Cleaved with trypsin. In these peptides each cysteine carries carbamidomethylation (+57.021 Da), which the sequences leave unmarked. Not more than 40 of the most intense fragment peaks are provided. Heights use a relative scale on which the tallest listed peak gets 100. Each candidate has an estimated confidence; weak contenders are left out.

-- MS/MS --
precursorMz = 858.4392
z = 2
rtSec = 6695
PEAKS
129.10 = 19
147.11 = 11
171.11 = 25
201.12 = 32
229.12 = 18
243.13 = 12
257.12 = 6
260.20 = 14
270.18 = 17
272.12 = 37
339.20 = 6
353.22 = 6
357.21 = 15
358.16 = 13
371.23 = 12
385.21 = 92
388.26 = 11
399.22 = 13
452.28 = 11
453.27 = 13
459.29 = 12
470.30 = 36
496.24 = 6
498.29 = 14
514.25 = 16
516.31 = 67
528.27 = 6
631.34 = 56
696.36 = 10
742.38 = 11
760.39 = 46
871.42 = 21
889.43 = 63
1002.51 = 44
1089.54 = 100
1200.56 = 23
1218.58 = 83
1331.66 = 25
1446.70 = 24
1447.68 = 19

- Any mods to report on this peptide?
  No modification to report.

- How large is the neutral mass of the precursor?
  In daltons, 1714.864, from (m/z − 1.00728) × 2.

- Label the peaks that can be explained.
  129.10 y1-H2O
147.11 y1
171.11 b2
201.12 internal-SL
229.12 internal-DI
243.13 internal-IE
257.12 internal-GAQ
260.20 y2
270.18 b3
272.12 internal-GVD
357.21 a4
358.16 internal-DIE
371.23 y3-NH3
385.21 b4
388.26 y3
459.29 y4
470.30 a5
498.29 b5
516.31 y5
631.34 y6
696.36 b7-H2O
742.38 y7-H2O
760.39 y7
871.42 y8-H2O
889.43 y8
1002.51 y9
1089.54 y10
1200.56 b11
1218.58 y11
1331.66 y12
1446.70 y13

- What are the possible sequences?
  LGVDIESLEEDGAQIK
How sure: 0.99

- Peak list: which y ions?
  y1, y2, y3, y4, y5, y6, y7, y8, y9, y10, y11, y12 and y13.

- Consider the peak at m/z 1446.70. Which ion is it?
  That peak, m/z 1446.70, is y13: the last 13 residues (DIESLEEDGAQIK), charge 1+.

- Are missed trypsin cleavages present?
  It has none.

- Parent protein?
  Pyridine nucleotide-disulfide oxidoreductase (B0X56_04635, A0ABD6QWW5, Helicobacter pylori), residues 220 to 235 (shared; other genes: 8).